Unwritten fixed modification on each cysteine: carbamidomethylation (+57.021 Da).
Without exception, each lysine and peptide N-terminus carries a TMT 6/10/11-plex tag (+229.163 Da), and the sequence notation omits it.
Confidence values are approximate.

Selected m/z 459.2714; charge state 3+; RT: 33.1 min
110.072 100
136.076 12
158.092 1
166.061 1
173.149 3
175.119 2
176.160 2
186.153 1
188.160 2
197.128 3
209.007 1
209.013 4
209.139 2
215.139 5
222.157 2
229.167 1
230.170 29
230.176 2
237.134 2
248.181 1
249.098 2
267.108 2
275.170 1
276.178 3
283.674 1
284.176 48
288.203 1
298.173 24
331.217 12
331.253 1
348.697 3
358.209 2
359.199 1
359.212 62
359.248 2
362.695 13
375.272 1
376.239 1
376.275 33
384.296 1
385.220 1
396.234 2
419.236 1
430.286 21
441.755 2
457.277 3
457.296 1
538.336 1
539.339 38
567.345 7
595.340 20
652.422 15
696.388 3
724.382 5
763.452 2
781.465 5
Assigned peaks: 376.275 (y1), 539.339 (y2), 652.422 (y3), 781.465 (y4), 359.212 (b1), 595.340 (b3), 298.173 (b3^2), 724.382 (b4), 362.695 (b4^2), 419.236 (b5^2), 359.248 (y1-NH3), 763.452 (y4-H2O), 331.217 (a1), 430.286 (a2), 567.345 (a3), 696.388 (a4), 209.139 (VH-CO internal), 237.134 (VH internal), 249.098 (HE-H2O internal), 267.108 (HE internal), 110.072 (immonium H), 136.076 (immonium Y), 230.170 (intact tag)
Sequences that fit:
#1 EVHELYK (confidence 0.99)
Modified residues: only the fixed ones; Elemental formula: C58[13C]8H104N12[15N]2O17; Theoretical neutral mass: 1374.7913 Da; Share of listed intensity explained: 79%; Backbone bonds with an ion: 5 of 6; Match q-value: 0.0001; From protein: RNA-binding protein RO60 (RO60, P10155); Residues the ladder does not order: V2-H3

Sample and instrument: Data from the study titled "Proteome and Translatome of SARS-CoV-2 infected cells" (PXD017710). The sample was taken from Homo sapiens. Conditions of this sample: run type: fraction series; material: cells; fraction: 3. The proteins underwent trypsin digestion. Spectra from Q Exactive HF, fragmentation method HCD.